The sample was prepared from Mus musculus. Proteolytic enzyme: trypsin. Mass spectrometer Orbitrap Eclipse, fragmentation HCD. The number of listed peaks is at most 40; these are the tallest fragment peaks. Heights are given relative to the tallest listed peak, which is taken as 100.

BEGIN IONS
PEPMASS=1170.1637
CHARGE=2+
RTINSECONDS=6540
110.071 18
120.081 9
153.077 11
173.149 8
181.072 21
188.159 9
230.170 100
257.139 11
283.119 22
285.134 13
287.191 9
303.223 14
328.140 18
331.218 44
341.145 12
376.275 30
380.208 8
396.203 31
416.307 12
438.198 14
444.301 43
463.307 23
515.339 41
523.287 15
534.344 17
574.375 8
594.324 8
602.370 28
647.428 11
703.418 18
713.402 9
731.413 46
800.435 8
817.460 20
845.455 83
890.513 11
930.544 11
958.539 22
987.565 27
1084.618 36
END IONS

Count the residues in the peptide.
Length: 19 residues.

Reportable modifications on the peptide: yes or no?
Yes, it has a TMT 6/10/11-plex tag on the N-terminus and a TMT 6/10/11-plex tag on K19.

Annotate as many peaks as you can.
ion	m/z
cleaved tag	230.170
b6	845.455
b5	731.413
b1	331.218
b2	444.301
b3	515.339
y9	1084.618
y1	376.275
b4	602.370
y8	987.565
y2	463.307
b7	958.539
a6	817.460
a5	703.418
y3	534.344
int PPGGE	438.198
a1	303.223
a2	416.307
int PGGE	341.145
a7	930.544
y7	890.513
y4	647.428
b5-H2O	713.402
a4	574.375

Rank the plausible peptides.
{"[TMT6plex]-TLASENIPSLPPGGELASK[TMT6plex]": "99%"}

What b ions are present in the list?
b1, b2, b3, b4, b5, b6 and b7.

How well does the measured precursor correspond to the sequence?
The theoretical value, m/z 1170.1648, yields a relative error of -0.9 ppm.